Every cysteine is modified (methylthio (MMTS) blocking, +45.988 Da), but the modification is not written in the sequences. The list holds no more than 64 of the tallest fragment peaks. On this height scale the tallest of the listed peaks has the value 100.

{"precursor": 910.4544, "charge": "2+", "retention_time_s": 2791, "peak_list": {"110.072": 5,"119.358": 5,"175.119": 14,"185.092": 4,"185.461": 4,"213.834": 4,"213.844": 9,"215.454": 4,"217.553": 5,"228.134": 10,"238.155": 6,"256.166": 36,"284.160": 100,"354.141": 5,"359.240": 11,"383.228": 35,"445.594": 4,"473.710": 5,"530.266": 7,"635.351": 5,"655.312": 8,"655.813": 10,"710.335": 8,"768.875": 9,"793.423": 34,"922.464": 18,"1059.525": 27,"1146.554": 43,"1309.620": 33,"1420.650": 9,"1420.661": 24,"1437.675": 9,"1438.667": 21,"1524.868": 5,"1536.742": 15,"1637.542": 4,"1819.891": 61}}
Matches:
#1 (fo)-VGVVQYSHEGTFEAIR: highly likely
PTMs: formylation on the N-terminus
Error: +2.3 ppm
Explained intensity: 84%
Cleavages seen: 11 of 15
Source protein: Collagen alpha-2(VI) chain (Col6a2, Q02788)
Position in protein: 675-690
Protein's organism: Mus musculus
Measured neutral mass: 1818.894 Da
Order taken from the database: V1-G2, G10-T11, F12-E13, A14-I15
Fragment ions: immonium H at 110.07 | y1 at 175.12 | b2 at 185.09 | internal-VQ at 228.13 | a3 at 256.17 | b3 at 284.16 | internal-SHE at 354.14 | y3 at 359.24 | b4 at 383.23 | y9^2 at 530.27 | y5 at 635.35 | y11^2 at 655.31 | y11^2 iso1 at 655.81 | y12-18^2 at 710.34 | y13^2 at 768.88 | y7 at 793.42 | y8 at 922.46 | y9 at 1059.53 | y10 at 1146.55 | y11 at 1309.62 | y12-17 at 1420.65 | y12 at 1437.68 | y13 at 1536.74 | prec at 1819.89

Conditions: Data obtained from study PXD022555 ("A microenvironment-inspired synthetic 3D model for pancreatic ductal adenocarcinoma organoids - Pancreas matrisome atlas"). The biological source of the sample is Mus musculus. The sample: strain: C57BL/6; material: pancreas; health: normal; extract: extracellular matrix proteins. Digested with trypsin. Acquired on Q Exactive HF-X.